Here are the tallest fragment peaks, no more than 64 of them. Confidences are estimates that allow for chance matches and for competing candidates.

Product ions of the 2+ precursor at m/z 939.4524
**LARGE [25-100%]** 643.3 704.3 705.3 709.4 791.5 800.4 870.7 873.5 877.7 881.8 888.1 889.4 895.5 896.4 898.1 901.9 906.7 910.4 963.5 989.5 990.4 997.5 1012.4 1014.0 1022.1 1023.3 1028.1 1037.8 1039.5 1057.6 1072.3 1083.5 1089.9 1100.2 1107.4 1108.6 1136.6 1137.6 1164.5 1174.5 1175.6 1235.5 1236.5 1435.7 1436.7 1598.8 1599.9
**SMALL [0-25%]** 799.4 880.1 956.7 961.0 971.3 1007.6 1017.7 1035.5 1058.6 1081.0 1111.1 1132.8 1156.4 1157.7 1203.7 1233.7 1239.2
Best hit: DLMKSEPSTFVSLYFN
Certainty: secure
Could also be: none found
PTMs: none
Monoisotopic mass: 1876.8917 Da
Precursor mass error: -0.8 ppm
Matched intensity: 40%
Bond coverage: 8 of 15
Source protein: Acetyl-CoA carboxylase (cut6, P78820)
Protein positions: 997-1012
Taxon: Schizosaccharomyces pombe
Measured neutral mass: 1876.890 Da
What each peak is: 643.3 y5 | 704.3 b6 | 705.3 b6+i | 881.8 y15^2 | 889.4 y7 | 971.3 b9-18 | 989.5 b9 | 990.4 y8 | 1136.6 b10 | 1137.6 b10+i | 1174.5 y10 | 1175.6 y10+i | 1235.5 b11 | 1236.5 b11+i | 1435.7 b13 | 1436.7 b13+i | 1598.8 b14 | 1599.9 b14+i

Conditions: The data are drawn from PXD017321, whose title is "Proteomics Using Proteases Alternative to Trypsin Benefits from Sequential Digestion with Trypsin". Organism of origin: Schizosaccharomyces pombe OY26. The sample: strain: oy26; material: whole cell lysate; extract: in-gel digest with AspN. Proteolytic enzyme: Asp-N. Mass spectrometer: LTQ Orbitrap Elite. Fragmentation method: CID. Fragment m/z values are accurate only to about 0.5.